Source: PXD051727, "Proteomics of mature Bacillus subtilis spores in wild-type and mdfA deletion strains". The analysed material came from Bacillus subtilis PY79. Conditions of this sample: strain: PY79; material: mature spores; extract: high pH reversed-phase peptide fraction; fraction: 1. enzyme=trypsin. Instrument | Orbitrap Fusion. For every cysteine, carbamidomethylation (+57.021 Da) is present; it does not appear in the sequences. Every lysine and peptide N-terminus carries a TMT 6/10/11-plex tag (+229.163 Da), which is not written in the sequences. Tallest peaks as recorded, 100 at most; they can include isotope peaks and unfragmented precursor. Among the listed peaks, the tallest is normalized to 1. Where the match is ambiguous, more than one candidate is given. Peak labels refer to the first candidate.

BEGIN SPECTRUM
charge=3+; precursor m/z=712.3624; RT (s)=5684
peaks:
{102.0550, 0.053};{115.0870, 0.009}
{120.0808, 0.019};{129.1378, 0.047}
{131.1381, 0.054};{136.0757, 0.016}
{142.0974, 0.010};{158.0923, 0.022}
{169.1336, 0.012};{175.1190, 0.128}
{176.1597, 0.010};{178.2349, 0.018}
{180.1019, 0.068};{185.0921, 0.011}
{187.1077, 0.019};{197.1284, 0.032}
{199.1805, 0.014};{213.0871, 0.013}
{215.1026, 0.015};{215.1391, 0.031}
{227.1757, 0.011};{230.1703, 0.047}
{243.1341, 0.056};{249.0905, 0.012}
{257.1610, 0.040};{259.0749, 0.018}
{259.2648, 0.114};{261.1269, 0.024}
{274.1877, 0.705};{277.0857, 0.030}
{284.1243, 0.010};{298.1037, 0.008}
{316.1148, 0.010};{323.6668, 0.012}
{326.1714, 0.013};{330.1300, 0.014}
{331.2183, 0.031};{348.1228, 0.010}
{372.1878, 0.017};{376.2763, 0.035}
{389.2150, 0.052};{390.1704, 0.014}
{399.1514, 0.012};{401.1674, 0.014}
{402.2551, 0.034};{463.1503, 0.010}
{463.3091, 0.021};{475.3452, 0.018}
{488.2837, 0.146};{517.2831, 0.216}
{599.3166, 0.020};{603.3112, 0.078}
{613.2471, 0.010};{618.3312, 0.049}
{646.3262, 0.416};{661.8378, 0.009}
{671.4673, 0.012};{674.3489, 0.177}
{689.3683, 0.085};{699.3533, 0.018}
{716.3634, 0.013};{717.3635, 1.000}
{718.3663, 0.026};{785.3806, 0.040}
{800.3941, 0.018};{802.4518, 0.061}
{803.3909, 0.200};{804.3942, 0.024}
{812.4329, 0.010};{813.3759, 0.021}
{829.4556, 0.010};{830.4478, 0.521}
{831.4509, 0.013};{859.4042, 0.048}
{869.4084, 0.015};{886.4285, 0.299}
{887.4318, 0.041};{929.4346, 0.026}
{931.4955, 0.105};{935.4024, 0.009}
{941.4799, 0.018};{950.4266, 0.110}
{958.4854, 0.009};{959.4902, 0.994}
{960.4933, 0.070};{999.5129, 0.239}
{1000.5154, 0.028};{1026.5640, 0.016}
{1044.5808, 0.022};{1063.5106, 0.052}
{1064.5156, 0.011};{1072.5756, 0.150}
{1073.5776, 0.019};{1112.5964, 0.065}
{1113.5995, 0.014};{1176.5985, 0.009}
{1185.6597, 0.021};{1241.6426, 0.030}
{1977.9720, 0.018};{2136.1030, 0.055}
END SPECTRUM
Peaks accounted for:
  175.1190 y1
  274.1877 y2
  389.2150 y3
  488.2837 y4
  603.3112 y5
  674.3489 y6
  803.3909 y7
  950.4266 y8
  1063.5106 y9
  1176.5985 y10
  331.2183 b1
  402.2551 b2
  517.2831 b3
  646.3262 b4
  717.3635 b5
  830.4478 b6
  959.4902 b7
  1072.5756 b8
  1185.6597 b9
  158.0923 y1-NH3
  257.1610 y2-NH3
  372.1878 y3-NH3
  785.3806 y7-H2O
  886.4285 y8-CH4SO
  999.5129 y9-CH4SO
  1112.5964 y10-CH4SO
  1241.6426 y11-CH4SO
  699.3533 b5-H2O
  812.4329 b6-H2O
  941.4799 b7-H2O
  618.3312 a4
  689.3683 a5
  802.4518 a6
  931.4955 a7
  1044.5808 a8
  187.1077 internal DV-CO
  199.1805 internal IL-CO
  215.1026 internal DV
  215.1391 internal LE-CO
  227.1757 internal IL
  243.1341 internal LE
  249.0905 internal M[+15.9949]E-CO
  259.0749 internal M[+15.9949]E-H2O
  261.1269 internal LM[+15.9949]
  277.0857 internal M[+15.9949]E
  298.1037 internal ADE-H2O
  316.1148 internal ADE
  330.1300 internal DVD
  348.1228 internal M[+15.9949]EA
  390.1704 internal LM[+15.9949]E
  401.1674 internal ADVD
  463.1503 internal M[+15.9949]EAD
  102.0550 immonium E
  230.1703 whole tag
  129.1378 reporter ion
  131.1381 reporter ion
  718.3663 b5 13C
  804.3942 y7 13C
  831.4509 b6 13C
  887.4318 y8-CH4SO 13C
  960.4933 b7 13C
  1000.5154 y9-CH4SO 13C
  1064.5156 y9 13C
  1073.5776 b8 13C
  1113.5995 y10-CH4SO 13C
Candidates, best first: {"TADEALEILM[+15.9949]EADVDVR": "99%"}
Modifications: oxidation on M10
Molecular formula: C87[13C]4H152N21[15N]O34S
Monoisotopic mass: 2134.0667 Da
Mass error: -0.6 ppm
Share of listed intensity explained: 90%
Backbone bonds with an ion: 16 of 16
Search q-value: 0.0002
From protein: Probable transcriptional regulatory protein YeeI (yeeI, O31509)
Residues: 143-159
Species: Bacillus subtilis